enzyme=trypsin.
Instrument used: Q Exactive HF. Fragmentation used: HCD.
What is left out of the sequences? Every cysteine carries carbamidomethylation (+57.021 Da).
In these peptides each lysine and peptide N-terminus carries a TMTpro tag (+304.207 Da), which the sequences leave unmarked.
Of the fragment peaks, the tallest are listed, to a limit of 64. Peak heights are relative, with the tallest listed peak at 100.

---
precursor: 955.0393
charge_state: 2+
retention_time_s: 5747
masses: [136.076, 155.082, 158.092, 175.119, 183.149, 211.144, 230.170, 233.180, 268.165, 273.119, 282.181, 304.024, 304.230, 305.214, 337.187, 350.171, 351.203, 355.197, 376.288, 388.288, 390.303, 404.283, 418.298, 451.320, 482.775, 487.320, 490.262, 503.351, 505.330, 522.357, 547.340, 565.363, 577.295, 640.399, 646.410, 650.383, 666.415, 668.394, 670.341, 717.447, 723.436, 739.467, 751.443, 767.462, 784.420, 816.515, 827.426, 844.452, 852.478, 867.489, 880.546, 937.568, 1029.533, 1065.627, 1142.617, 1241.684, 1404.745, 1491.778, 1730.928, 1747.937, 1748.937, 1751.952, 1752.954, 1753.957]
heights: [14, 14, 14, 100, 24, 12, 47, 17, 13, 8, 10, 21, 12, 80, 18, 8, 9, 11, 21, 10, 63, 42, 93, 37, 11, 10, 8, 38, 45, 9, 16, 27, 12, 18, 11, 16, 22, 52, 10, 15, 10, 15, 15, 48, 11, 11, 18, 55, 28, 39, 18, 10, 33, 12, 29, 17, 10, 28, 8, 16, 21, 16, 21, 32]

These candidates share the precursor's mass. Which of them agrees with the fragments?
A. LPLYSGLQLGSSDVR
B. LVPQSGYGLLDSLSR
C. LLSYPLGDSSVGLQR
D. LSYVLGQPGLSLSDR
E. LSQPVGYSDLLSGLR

The peptide is LSYVLGQPGLSLSDR (D). Looking at matched b and y ions, we get 3 for A, 4 for B, 3 for C, 16 for D and 5 for E.

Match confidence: 0.99
Ions assigned:
mz,ion
136.076,imm Y
155.082,internal PG
158.092,y1-NH3
175.119,y1
268.165,internal PGL
273.119,y2-NH3
305.214,intact tag
350.171,internal SYV
355.197,internal PGLS
390.303,a1
418.298,b1
487.320,b2-H2O
490.262,y4
505.330,b2
577.295,y5
640.399,a3
650.383,b3-H2O
668.394,b3
739.467,a4
767.462,b4
827.426,y8-NH3
844.452,y8
880.546,b5
937.568,b6
1029.533,y10
1065.627,b7
1142.617,y11
1241.684,y12
1404.745,y13
1491.778,y14